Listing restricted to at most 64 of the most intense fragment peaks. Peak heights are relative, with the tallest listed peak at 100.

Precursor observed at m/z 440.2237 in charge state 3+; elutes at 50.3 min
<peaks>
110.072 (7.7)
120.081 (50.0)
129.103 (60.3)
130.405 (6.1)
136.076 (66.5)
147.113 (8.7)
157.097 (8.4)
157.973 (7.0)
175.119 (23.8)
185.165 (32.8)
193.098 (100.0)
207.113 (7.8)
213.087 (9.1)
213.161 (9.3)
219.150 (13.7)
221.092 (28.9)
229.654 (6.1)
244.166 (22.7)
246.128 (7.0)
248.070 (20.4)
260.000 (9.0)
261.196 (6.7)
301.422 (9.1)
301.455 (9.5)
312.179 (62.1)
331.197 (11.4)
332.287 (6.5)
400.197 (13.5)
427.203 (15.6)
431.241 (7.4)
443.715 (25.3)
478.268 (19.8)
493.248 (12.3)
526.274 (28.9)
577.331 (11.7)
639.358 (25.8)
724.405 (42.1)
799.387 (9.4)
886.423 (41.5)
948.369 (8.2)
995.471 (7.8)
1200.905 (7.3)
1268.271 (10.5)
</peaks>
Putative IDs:
* GYLVSC[+57.0215]LVDHR [secure, 99%]
Modifications: carbamidomethylation on C6; Formula: C57H91N17O17S; Monoisotopic mass: 1317.6500 Da; Matched intensity: 58%; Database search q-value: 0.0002; Protein's organism: Danio rerio
Explained peaks:
110.072  H immonium
136.076  Y immonium
175.119  y1
185.165  int(LV-28)
193.098  a2
213.161  int(LV)
221.092  b2
248.070  int(SC[+57.0215])
312.179  y2
400.197  y6^2
427.203  y3
443.715  y7^2
493.248  y8^2
526.274  y4
639.358  y5
799.387  y6
886.423  y7

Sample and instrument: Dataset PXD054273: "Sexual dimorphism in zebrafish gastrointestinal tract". The sample analysed here came from Danio rerio. Conditions of this sample: material: gastrointestinal tract. The proteins were cleaved with trypsin. MS2 spectra: HCD, acquired on Q Exactive HF.